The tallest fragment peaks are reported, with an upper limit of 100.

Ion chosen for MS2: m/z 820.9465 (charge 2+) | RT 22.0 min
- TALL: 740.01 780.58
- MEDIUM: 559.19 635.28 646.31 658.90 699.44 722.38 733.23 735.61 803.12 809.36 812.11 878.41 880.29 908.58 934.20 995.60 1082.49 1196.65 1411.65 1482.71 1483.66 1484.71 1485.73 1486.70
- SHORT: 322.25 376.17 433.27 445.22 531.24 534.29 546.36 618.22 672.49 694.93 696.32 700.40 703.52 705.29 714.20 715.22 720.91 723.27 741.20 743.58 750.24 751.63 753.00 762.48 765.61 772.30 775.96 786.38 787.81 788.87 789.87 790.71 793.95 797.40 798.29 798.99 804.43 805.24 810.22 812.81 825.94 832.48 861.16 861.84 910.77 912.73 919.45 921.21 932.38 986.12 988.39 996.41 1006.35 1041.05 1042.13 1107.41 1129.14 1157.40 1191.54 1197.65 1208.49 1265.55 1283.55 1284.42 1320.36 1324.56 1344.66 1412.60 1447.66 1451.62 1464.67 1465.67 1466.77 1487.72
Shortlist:
1. (tmt)-SQNSSVSSTTGK(tmt) (confidence 0.99)
PTMs: a TMT 6/10/11-plex tag on the N-terminus and a TMT 6/10/11-plex tag on K12; Formula: C61[13C]8H119N17[15N]2O26; Mass error: +0.1 ppm; Intensity explained: 31%; Cleavages seen: 11 of 11; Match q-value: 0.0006; Protein: Stonin-2 (Ston2, Q8BZ60); Taxon: Mus musculus; Precursor neutral mass: 1639.878 Da; Residues whose order the peaks leave open: none
Peak annotations:
mz,ion
376.17,y1
433.27,y2
445.22,b2
531.24,a3
534.29,y3
559.19,b3
635.28,y4
646.31,b4
722.38,y5
723.27,y5 M+1
733.23,b5
804.43,a6
809.36,y6
810.22,y6 M+1
812.11,precursor-H2O++
832.48,b6
908.58,y7
919.45,b7
988.39,b8-H2O
995.60,y8
996.41,y8 M+1
1006.35,b8
1082.49,y9
1107.41,b9
1191.54,b10-NH3
1196.65,y10
1197.65,y10 M+1
1208.49,b10
1265.55,b11
1324.56,y11

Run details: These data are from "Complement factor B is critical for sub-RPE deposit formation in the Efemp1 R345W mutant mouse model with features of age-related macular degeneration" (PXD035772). The sample originates from Mus musculus. Proteins were subjected to digestion with trypsin. Instrument: Orbitrap Fusion Lumos (fragmentation by CID). Fragment masses are of low resolution, good to about 0.5 m/z.